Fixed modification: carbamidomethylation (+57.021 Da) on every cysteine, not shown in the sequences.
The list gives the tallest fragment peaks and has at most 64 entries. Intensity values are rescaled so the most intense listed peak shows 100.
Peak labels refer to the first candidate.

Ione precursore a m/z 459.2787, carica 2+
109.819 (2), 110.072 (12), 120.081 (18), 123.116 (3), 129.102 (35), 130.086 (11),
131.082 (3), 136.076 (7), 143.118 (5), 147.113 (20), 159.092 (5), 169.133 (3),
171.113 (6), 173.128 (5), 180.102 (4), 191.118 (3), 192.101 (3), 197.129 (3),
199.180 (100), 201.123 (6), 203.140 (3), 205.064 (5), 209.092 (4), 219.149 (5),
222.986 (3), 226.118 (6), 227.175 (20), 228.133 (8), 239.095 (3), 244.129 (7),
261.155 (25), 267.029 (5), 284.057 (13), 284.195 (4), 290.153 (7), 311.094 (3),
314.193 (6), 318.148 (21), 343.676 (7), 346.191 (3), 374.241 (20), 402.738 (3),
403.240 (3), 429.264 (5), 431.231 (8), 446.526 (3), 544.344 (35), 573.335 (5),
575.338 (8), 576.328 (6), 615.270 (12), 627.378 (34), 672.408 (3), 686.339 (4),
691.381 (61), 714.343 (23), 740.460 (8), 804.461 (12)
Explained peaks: y1 +K (147.113), y2 +N (261.155), y3 +L (374.241), y5 +GL (544.344), y6 +M(+15.99) (691.381), y6++ (346.191), y7 +L (804.461), y7++ (402.738), b2 +LL (227.175), b4 +M(+15.99)G (431.231), y1-H2O (129.102), y1-NH3 (130.086), y2-NH3 (244.129), y6-CH4SO (627.378), y6-CH4SO++ (314.193), y7-CH4SO (740.460), a2 (199.180), a4 (403.240), GL-CO internal (143.118), GL internal (171.113), M(+15.99)G internal (205.064), LN internal (228.133), GLL internal (284.195), LM(+15.99)G internal (318.148)
ID: LLM(+15.99)GLLNK - 0.99
Formula: C41H76N10O11S | Monoisotopic mass: 916.5416 Da | Precursor error: +1.4 ppm | Source protein: Macrophage migration inhibitory factor (mif, Q0ZBR7) | Location: 79-86 | Organism: Danio rerio | Measured neutral mass: 916.543 Da

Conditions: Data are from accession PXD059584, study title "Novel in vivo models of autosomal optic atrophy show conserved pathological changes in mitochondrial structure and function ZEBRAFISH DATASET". Sample source (organism): Danio rerio. Conditions of this sample: material: larval heads. Enzyme used for proteolysis: trypsin. Instrument used: Q Exactive. Charge deconvolution was applied to those fragments whose charge was readable.